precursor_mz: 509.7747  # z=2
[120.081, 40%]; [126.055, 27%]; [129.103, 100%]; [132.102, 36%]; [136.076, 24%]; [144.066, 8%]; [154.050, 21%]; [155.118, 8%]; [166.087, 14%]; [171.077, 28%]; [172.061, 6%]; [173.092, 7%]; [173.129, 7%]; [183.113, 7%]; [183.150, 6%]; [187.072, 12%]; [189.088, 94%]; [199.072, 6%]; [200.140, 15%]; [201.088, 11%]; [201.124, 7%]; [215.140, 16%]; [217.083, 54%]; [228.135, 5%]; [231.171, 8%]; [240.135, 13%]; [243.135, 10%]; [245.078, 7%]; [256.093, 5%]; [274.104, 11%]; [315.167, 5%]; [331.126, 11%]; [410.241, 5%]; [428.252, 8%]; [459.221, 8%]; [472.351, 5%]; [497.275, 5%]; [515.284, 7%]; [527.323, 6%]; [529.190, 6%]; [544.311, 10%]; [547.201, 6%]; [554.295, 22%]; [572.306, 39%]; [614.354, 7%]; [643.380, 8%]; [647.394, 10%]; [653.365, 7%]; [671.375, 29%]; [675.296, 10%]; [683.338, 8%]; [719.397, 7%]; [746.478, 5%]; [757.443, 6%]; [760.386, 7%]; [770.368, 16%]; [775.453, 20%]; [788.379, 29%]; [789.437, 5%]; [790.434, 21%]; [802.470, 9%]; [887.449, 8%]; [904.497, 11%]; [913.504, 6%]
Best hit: SEGSGEKLVL
Certainty: confident, 99%
Alternative assignments: n/a
PTMs: none
Elemental formula: C43H75N11O17
Mass error: +0.6 ppm
Explained intensity: 35%
Bonds covered: 6 of 9
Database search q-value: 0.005
Neutral mass: 1017.535 Da
Order not fixed by the main ion series: S1-E2, S4-E6
Assignments: 132.102 y1 | 231.171 y2 | 472.351 y4 | 802.470 y8 | 217.083 b2 | 274.104 b3 | 547.201 b6 | 675.296 b7 | 788.379 b8 | 887.449 b9 | 913.504 y9-H2O | 199.072 b2-H2O | 256.093 b3-H2O | 529.190 b6-H2O | 770.368 b8-H2O | 189.088 a2 | 760.386 a8 | 315.167 internal GEK | 331.126 internal EGSG | 428.252 internal GEKL

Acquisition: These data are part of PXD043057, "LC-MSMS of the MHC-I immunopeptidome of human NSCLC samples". The sample was sourced from Homo sapiens. Sample details: material: lung tumor tissue; clinical group: non-small cell lung carcinoma; extract: MHC class I immunoprecipitation (W6/32), eluted peptides. Digestion protocol: none (no protease). The instrument was orbitrap.